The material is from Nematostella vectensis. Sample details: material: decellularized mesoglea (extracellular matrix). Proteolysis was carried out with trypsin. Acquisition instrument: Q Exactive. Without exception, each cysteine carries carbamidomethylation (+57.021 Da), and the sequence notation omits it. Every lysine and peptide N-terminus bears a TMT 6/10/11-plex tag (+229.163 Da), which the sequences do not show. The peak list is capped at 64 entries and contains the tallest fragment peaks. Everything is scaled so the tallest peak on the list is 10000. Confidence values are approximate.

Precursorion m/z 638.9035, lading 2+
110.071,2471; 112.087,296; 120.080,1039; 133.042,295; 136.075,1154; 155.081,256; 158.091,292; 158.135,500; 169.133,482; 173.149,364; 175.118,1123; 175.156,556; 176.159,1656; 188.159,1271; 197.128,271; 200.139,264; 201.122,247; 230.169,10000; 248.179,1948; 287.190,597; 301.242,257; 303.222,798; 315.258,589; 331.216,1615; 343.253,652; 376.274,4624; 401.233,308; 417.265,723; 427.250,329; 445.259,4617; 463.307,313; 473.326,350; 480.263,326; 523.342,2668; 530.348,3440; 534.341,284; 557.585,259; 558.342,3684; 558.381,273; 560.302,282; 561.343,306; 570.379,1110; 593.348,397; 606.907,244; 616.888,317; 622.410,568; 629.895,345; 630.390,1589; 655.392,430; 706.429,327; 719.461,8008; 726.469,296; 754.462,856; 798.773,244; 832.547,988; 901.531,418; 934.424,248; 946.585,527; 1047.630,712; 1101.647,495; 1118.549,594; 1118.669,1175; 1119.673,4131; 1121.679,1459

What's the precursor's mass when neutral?
1275.792 Da, where the mass equals 2 times (m/z − 1.00728).

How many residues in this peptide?
Peptide length = 7 residues.

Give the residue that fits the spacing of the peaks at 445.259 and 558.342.
Gap: 113.083 | Match: leucine or isoleucine (L/I) | Residue mass: 113.084

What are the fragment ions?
{"120.080": "imm F", "169.133": "internal-PV-CO", "197.128": "internal-PV", "230.169": "intact tag", "303.222": "a1", "331.216": "b1", "376.274": "y1", "417.265": "a2", "427.250": "b2-H2O", "445.259": "b2", "523.342": "y2", "530.348": "a3", "558.342": "b3", "622.410": "y3", "629.895": "p-H2O²⁺", "630.390": "p-NH3²⁺", "655.392": "b4", "719.461": "y4", "726.469": "a5", "754.462": "b5", "832.547": "y5", "901.531": "b6", "946.585": "y6"}

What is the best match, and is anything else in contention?
TNLPVFK, probability 0.99

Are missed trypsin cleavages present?
Missed cleavages: none.

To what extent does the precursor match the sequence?
The calculated m/z comes out at 638.9051, for an error of -2.5 ppm.

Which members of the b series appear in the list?
b1, b2, b3, b4, b5 and b6.